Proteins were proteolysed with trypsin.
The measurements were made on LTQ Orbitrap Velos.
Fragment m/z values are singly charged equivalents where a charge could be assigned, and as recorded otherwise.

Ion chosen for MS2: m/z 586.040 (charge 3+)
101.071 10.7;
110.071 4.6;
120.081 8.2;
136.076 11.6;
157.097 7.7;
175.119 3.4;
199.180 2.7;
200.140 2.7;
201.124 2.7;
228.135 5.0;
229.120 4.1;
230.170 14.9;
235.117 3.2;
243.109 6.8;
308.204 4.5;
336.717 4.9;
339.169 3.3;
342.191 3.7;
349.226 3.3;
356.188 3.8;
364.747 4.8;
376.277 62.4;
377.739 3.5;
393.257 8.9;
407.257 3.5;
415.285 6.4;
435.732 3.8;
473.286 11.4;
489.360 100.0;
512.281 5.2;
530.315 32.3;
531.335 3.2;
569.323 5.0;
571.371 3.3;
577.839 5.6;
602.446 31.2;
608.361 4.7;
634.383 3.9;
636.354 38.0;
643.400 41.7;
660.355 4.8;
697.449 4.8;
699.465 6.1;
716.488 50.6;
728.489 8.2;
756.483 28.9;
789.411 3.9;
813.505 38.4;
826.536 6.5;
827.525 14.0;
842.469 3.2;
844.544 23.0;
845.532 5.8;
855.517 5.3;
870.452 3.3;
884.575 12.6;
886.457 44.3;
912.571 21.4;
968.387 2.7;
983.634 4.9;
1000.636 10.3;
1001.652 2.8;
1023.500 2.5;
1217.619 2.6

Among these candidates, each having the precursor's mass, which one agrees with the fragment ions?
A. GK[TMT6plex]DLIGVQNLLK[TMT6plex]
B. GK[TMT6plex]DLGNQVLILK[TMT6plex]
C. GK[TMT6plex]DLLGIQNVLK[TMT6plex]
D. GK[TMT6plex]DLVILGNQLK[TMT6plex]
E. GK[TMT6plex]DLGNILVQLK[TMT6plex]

Pick A, GK[TMT6plex]DLIGVQNLLK[TMT6plex]. b and y ion matches: 15 for A, 8 for B, 10 for C, 6 for D and 7 for E.

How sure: 0.99
Assignments: 376.277 y1 +K[TMT6plex], 489.360 y2 +L, 602.446 y3 +L, 716.488 y4 +N, 844.544 y5 +Q, 1000.636 y7 +GV, 415.285 b2 +GK[TMT6plex], 530.315 b3 +D, 643.400 b4 +L, 756.483 b5 +I, 813.505 b6 +G, 407.257 b6 2+, 912.571 b7 +V, 577.839 b9 2+ +QN, 634.383 b10 2+ +L, 699.465 y4-NH3, 827.525 y5-NH3, 569.323 b9-NH3 2+, 728.489 a5, 884.575 a7, 157.097 int(GV), 200.140 int(VQ-CO), 201.124 int(DL-CO), 228.135 int(VQ), 229.120 int(DL), 243.109 int(QN), 101.071 Q immonium, 230.170 intact tag